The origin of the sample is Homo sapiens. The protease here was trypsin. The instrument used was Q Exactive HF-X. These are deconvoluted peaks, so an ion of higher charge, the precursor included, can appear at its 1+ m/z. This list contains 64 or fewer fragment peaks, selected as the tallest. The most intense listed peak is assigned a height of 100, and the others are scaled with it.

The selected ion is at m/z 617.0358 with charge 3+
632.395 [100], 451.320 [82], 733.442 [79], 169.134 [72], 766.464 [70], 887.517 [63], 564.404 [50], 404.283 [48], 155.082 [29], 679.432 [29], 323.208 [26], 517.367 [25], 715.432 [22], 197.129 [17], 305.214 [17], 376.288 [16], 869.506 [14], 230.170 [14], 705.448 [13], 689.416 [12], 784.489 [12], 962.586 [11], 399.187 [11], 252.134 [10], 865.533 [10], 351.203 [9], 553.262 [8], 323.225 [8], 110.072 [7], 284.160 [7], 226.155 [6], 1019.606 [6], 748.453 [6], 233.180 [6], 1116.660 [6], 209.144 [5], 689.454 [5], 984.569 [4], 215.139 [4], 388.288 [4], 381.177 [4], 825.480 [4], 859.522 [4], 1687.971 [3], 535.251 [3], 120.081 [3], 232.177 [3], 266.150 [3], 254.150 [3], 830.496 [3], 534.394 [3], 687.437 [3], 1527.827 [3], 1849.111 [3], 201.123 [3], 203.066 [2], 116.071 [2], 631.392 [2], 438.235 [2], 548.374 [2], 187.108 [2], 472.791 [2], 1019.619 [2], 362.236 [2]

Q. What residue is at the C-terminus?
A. It is lysine (K).

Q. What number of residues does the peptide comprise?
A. A total of 12 residues.

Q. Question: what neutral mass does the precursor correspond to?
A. 1848.086 Da = 3 × (m/z − 1.00728).

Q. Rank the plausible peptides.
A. (+304.21)-VLDTPGPVSDLK(+304.21) 0.99

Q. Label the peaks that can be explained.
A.
155.082,PG internal
169.134,PV-CO internal
187.108,VS internal
197.129,PV internal
203.066,SD internal
252.134,PGP internal
254.150,GPV internal
266.150,PVS-H2O internal
284.160,PVS internal
305.214,whole tag
351.203,PGPV internal
376.288,a1
399.187,PVSD internal
404.283,b1
438.235,PGPVS internal
451.320,y1
472.791,y6-H2O^2
517.367,b2
553.262,PGPVSD internal
564.404,y2
632.395,b3
679.432,y3
705.448,a4
715.432,b4-H2O
733.442,b4
748.453,y4-H2O
766.464,y4
830.496,b5
859.522,a6
865.533,y5
869.506,b6-H2O
887.517,b6
962.586,y6
984.569,b7
1019.606,y7
1116.660,y8

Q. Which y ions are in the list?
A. y1, y2, y3, y4, y5, y6, y7 and y8.

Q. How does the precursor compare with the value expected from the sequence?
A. Theory gives m/z 617.0357; the error is then +0.1 ppm.